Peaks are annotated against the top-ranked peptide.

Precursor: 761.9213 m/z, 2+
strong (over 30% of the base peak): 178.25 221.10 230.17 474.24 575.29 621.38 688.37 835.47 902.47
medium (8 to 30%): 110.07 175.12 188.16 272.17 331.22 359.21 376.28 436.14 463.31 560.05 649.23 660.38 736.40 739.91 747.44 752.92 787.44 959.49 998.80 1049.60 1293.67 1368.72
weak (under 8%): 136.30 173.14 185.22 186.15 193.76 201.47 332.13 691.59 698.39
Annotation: 376.28 -> y1 +K[+229.1629], 463.31 -> y2 +S, 621.38 -> y4 +GT, 736.40 -> y5 +D, 835.47 -> y6 +V, 1049.60 -> y8 +TI, 359.21 -> b1 +[+229.1629]-E, 474.24 -> b2 +D, 575.29 -> b3 +T, 688.37 -> b4 +I, 787.44 -> b5 +V, 902.47 -> b6 +D, 959.49 -> b7 +G, 331.22 -> a1, 660.38 -> a4, 752.92 -> precursor-H2O++, 230.17 -> cleaved tag
Interpretation: [+229.1629]-EDTIVDGTSK[+229.1629] (secure)
Modified residues: a TMT 6/10/11-plex tag on the N-terminus and a TMT 6/10/11-plex tag on K10; Formula: C59[13C]8H113N13[15N]2O24; Bond coverage: 9 of 9; Neutral mass: 1521.828 Da

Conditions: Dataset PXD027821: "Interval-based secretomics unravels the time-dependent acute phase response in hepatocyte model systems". Species sampled: Homo sapiens. Digestion of the proteins employed trypsin. The measurements were made on Q Exactive.